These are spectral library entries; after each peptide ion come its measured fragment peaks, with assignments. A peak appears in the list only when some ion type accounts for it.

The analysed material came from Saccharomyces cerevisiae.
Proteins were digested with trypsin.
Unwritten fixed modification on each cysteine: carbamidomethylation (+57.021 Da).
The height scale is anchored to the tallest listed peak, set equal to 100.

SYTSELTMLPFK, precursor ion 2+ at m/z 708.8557
223.107	57	a2
245.127	10	int PF
251.100	23	b2
334.139	8	b3-H2O
352.148	28	b3
391.232	100	y3
421.168	23	b4-H2O
431.212	28	int TSEL
504.315	52	y4
550.212	41	b5-H2O
635.356	39	y5
663.292	9	b6-H2O
681.306	10	b6
736.398	36	y6
764.342	19	b7-H2O
782.359	9	b7
849.487	54	y7
978.546	26	y8
1065.562	14	y9
1166.613	38	y10
1167.620	41	y10 M+1
1416.696	24	p
How sure: 99%